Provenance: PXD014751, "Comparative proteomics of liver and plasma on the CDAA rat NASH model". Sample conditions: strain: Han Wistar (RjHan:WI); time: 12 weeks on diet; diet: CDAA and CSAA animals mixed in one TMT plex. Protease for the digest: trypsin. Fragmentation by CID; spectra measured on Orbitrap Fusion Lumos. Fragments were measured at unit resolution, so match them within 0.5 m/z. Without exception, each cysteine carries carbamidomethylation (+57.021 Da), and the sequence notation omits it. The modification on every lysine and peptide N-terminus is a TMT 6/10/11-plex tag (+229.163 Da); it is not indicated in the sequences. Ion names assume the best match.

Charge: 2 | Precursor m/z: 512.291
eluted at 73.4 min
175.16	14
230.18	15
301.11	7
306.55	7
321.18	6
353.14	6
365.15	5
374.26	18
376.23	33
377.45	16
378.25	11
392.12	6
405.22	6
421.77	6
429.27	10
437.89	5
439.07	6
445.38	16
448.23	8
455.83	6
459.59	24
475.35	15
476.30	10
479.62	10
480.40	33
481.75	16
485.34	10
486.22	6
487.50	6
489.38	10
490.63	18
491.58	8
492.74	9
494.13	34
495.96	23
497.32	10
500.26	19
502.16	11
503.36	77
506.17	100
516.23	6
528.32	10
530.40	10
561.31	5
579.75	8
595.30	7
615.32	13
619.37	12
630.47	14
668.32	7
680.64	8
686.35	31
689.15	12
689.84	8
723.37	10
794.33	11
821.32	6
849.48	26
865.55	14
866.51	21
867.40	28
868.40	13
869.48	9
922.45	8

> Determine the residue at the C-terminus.
R (arginine).

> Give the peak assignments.
175.16,y1
301.11,b1
321.18,y2-NH3
392.12,y3-NH3
429.27,b2
500.26,a3
503.36,prec-H2O++
528.32,b3
595.30,y5
615.32,b4
668.32,b5-H2O
686.35,b5
723.37,y6
849.48,b6

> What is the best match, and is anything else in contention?
AQVSAYR
Posterior probability: 98%